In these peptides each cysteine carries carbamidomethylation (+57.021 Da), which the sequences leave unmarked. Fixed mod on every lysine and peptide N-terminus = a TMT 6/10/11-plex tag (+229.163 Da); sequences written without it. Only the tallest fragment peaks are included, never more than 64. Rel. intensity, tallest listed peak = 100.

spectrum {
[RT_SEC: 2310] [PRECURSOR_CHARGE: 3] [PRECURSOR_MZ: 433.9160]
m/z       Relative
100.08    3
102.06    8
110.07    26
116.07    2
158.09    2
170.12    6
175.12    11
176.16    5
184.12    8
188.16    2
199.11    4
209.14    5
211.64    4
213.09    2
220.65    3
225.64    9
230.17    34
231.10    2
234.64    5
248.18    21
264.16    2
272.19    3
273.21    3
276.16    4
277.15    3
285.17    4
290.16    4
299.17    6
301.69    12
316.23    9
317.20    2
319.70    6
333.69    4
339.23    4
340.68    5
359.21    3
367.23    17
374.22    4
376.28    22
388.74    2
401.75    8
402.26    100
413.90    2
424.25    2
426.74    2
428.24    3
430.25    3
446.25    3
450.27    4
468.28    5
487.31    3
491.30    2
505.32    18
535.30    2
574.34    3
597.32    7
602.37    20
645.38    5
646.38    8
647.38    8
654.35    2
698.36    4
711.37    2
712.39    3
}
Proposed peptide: HTETPEK - very likely, 95%
Mods: only the fixed ones | Chemical formula: C51[13C]8H96N12[15N]2O18 | Mass error: +2.0 ppm | Share of listed intensity explained: 45% | Cleavages seen: 6 of 6 | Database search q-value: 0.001
Ions assigned: 230.17 (whole tag), 110.07 (imm H), 376.28 (y1), 602.37 (y3), 505.32 (y2), 367.23 (b1), 301.69 (y3^2), 225.64 (b2-H2O^2), 184.12 (b1^2), 102.06 (imm E), 597.32 (b3), 299.17 (b3^2), 340.68 (b4-H2O^2), 234.64 (b2^2), 468.28 (b2), 339.23 (a1), 290.16 (b3-H2O^2), 698.36 (b4), 450.27 (b2-H2O), 487.31 (y2-H2O), 428.24 (prec-NH3^3)

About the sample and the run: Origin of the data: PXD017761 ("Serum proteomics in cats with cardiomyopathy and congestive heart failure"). Taxonomy: Felis catus. Recorded for this sample: material: serum. Digestion was done with trypsin. Recorded on Q Exactive.